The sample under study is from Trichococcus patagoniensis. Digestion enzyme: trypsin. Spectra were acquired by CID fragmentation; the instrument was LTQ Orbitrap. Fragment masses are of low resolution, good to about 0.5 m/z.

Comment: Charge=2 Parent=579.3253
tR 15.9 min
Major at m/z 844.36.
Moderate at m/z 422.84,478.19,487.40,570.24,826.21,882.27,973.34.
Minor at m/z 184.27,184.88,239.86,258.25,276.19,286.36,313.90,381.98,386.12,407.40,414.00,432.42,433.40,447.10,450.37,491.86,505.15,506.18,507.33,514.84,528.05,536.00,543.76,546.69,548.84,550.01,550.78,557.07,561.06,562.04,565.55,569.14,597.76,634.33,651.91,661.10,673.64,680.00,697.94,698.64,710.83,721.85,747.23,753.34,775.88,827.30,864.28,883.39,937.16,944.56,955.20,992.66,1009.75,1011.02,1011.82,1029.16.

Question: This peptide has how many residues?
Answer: Residue count: 10.

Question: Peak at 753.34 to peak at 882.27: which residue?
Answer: It works out to 128.93, which fits glutamate (E) (residue mass 129.04).

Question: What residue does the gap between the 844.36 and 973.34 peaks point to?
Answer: Spacing 128.98 -> glutamate (E), residue mass 129.04.

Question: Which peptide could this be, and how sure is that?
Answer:
1. ALEPLKTEEK (confidence 0.99)

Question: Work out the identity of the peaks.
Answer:
- y2 +EK, 276.19
- y7, 844.36
- y7^2, 422.84
- y8 +E, 973.34
- y8^2, 487.40
- y9^2 +L, 543.76
- b2 +AL, 184.88
- b7, 753.34
- b8 +E, 882.27
- y7-18, 826.21
- y8-18^2, 478.19
- b8-18, 864.28
- prec-18^2, 570.24
- y7-18+i, 827.30
- b8+i, 883.39

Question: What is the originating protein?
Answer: V/A-type H+-transporting ATPase subunit I (C8U37_101249, A0A2T5IRF8), residues 635 to 644.

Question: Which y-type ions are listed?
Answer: y2, y7, y8 and y9.

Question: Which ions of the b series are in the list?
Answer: b2, b7 and b8.